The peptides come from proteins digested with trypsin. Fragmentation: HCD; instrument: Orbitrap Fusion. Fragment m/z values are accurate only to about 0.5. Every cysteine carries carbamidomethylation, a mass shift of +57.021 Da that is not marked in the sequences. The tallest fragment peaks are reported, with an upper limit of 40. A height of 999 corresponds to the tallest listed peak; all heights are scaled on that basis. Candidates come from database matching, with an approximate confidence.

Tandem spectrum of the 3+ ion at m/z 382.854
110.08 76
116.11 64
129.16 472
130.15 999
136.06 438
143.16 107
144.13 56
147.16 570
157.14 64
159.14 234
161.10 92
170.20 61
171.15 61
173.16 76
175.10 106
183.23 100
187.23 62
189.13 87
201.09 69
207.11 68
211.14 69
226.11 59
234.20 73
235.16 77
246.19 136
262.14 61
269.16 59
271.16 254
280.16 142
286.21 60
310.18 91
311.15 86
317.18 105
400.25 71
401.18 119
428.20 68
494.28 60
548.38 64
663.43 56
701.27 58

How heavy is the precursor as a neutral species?
That works out to 1145.540 Da: (m/z − 1.00728) × 3.

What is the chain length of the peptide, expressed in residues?
Its length is 9 residues.

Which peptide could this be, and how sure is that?
  ERDWNEAVK (0.99)

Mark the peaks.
{"y(1)": 147.16, "y(2)": 246.19, "y(3)": 317.18, "b(2)": 286.21, "b(3)": 401.18, "b(3)²⁺": 201.09, "b(5)": 701.27, "y(1)-H2O": 129.16, "y(1)-NH3": 130.15, "b(2)-NH3": 269.16, "imm. W": 159.14}

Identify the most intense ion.
m/z 130.15, ion y(1)-NH3, the last residue (K), charge 1+ after loss of ammonia.